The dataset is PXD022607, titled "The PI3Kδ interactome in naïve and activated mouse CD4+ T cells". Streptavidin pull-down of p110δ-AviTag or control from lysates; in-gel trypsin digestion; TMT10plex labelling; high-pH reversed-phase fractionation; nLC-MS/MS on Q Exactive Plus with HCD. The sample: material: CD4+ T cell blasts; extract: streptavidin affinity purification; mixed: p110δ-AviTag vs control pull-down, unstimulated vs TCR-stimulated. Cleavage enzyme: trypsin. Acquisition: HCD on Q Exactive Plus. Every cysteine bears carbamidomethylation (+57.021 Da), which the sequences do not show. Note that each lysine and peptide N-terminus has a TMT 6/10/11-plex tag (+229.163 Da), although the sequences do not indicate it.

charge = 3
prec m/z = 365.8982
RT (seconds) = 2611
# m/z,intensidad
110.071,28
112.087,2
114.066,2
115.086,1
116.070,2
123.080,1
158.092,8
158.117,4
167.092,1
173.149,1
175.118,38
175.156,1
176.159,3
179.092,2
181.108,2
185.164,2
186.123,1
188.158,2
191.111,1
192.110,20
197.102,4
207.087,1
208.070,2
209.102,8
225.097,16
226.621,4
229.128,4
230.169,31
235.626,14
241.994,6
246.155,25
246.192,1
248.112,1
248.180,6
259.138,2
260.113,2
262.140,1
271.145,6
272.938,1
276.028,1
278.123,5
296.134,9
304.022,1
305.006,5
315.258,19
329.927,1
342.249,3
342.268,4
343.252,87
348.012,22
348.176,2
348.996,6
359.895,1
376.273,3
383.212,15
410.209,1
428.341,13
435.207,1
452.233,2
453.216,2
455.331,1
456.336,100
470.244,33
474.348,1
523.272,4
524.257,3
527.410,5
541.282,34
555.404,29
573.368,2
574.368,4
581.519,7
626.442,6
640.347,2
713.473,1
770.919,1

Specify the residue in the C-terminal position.
Arginine, written R.

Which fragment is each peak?
175.118 [y1], 246.155 [y2], 383.212 [y3], 192.110 [y3^2+], 470.244 [y4], 235.626 [y4^2+], 541.282 [y5], 271.145 [y5^2+], 640.347 [y6], 343.252 [b1], 456.336 [b2], 555.404 [b3], 626.442 [b4], 713.473 [b5], 158.092 [y1-NH3], 229.128 [y2-NH3], 452.233 [y4-H2O], 453.216 [y4-NH3], 226.621 [y4-H2O^2+], 523.272 [y5-H2O], 524.257 [y5-NH3], 262.140 [y5-H2O^2+], 315.258 [a1], 428.341 [a2], 527.410 [a3], 359.895 [precursor-H2O^3+], 181.108 [internal HA-CO], 197.102 [internal SH-CO], 207.087 [internal SH-H2O], 209.102 [internal HA], 225.097 [internal SH], 278.123 [internal ASH-H2O], 296.134 [internal ASH], 110.071 [immonium H], 112.087 [immonium R-NH3], 230.169 [cleaved tag]

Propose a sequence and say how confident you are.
{"LLVASHAR": "99%"}

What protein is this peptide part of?
E3 ubiquitin-protein ligase UBR4 (Ubr4, A2AN08), residues 5059 to 5066.